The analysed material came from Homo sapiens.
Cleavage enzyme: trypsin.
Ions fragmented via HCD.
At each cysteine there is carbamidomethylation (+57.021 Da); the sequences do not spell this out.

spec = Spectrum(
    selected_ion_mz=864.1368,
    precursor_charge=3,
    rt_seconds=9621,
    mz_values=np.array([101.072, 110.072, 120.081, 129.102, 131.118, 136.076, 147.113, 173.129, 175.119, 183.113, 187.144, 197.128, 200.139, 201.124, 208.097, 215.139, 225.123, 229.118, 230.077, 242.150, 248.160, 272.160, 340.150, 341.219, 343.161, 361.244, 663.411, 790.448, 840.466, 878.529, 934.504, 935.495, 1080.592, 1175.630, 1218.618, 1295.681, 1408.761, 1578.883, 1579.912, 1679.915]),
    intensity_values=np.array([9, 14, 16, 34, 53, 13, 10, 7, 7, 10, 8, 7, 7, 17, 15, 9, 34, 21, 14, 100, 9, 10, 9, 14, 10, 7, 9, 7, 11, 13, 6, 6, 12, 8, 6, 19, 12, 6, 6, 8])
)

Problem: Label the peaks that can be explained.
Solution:
m/z 147.11: y1 +K
m/z 248.16: y2 +T
m/z 361.24: y3 +L
m/z 663.41: y6 +SSK
m/z 878.53: y8 +SK
m/z 1080.59: y10 +SD
m/z 1295.68: y12 +SQ
m/z 1408.76: y13 +L
m/z 1578.88: y15 +GL
m/z 1679.92: y16 +T
m/z 840.47: y16²⁺
m/z 242.15: b2 +LQ
m/z 341.22: b3 +V
m/z 129.10: y1-H2O
m/z 225.12: b2-NH3
m/z 173.13: VT-CO internal
m/z 183.11: VT-H2O internal
m/z 187.14: LT-CO internal
m/z 197.13: LT-H2O internal
m/z 201.12: VT internal
m/z 215.14: LT internal
m/z 229.12: VE internal
m/z 230.08: DN internal
m/z 272.16: TGL internal
m/z 343.16: LDN internal
m/z 101.07: immonium Q

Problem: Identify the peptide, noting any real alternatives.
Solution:
- LQVELDNVTGLLSQSDSKSSKLTK: 99%

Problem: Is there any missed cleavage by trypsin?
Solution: 2 altogether: after K18 and K21.

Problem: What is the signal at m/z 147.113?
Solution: The peak at m/z 147.113 is the ion y1, which here means the last residue (K), charge 1+.

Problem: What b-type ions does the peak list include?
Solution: b2 and b3.